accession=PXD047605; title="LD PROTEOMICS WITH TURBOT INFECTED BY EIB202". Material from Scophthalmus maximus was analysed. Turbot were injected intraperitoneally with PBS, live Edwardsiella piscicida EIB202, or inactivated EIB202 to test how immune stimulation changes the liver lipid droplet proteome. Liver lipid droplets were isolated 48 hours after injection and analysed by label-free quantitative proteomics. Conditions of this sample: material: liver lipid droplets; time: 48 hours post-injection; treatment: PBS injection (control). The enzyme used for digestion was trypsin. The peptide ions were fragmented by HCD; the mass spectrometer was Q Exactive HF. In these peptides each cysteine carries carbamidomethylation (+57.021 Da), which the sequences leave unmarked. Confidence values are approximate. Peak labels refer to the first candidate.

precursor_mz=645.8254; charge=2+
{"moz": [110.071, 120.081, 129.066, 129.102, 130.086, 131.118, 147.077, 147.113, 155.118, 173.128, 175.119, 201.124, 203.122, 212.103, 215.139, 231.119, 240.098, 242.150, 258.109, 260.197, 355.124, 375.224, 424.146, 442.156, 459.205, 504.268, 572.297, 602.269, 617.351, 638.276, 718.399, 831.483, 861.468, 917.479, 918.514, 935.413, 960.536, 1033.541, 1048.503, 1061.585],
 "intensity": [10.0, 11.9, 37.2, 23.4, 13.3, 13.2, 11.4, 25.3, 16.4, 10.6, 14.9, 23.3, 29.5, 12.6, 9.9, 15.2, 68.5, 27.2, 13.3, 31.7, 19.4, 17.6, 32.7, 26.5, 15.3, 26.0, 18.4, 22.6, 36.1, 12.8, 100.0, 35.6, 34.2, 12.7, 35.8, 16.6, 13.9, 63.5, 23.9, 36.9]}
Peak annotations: 129.102 = y1-H2O; 130.086 = y1-NH3; 147.113 = y1; 173.128 = int(SL-CO); 201.124 = int(SL); 215.139 = int(LT); 240.098 = b2-H2O; 258.109 = b2; 260.197 = y2; 355.124 = b3-H2O; 375.224 = y3; 442.156 = b4-H2O; 459.205 = int(TLED); 504.268 = y4; 572.297 = y10-H2O^2; 617.351 = y5; 718.399 = y6; 831.483 = y7; 918.514 = y8; 1033.541 = y9
Best match: EQDSLTLEDIK (confidence 0.99)
Modifications: none
Formula: C54H91N13O23
Calculated mass: 1289.6351 Da
Error: +0.9 ppm
Share of listed intensity explained: 60%
Bond coverage: 9 of 10
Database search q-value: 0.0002
Protein's organism: Scophthalmus maximus